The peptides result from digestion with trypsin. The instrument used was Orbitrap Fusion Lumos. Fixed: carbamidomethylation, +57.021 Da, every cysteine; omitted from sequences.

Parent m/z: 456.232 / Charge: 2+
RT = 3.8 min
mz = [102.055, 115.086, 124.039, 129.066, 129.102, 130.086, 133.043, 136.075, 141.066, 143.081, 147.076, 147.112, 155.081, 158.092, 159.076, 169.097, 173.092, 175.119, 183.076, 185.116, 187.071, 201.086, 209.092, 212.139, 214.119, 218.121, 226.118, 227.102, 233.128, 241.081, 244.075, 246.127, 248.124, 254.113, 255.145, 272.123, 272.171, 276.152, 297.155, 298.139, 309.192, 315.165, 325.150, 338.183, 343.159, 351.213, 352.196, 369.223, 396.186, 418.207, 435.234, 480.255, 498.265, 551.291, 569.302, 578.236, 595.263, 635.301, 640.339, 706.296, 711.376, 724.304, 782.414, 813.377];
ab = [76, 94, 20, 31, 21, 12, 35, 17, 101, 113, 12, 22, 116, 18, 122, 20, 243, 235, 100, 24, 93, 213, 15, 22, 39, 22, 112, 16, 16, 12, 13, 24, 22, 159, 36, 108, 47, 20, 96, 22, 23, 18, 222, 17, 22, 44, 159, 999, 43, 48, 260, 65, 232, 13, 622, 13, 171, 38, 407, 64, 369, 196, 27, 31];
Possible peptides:
#1 EAAAAEPPR, probability 99%
Modified residues: none
Theoretical neutral mass: 910.4508 Da
Bonds covered: 8 of 8
Order taken from the database: none
Ion assignments: a1 (102.06), internal AA-28 (115.09), internal AA (143.08), y1-17 (158.09), a2 (173.09), y1 (175.12), b2-18 (183.08), b2 (201.09), internal EP-18 (209.09), internal AAA (214.12), internal EP (227.10), b3-18 (254.11), y2-17 (255.15), b3 (272.12), y2 (272.17), y5-18^2 (276.15), internal AEP (298.14), a4 (315.17), b4-18 (325.15), b4 (343.16), y3-18 (351.21), y3-17 (352.20), y3 (369.22), b5-18 (396.19), y4-18 (480.26), y4 (498.27), y5-18 (551.29), y5 (569.30), y6 (640.34), y7 (711.38), y8 (782.41)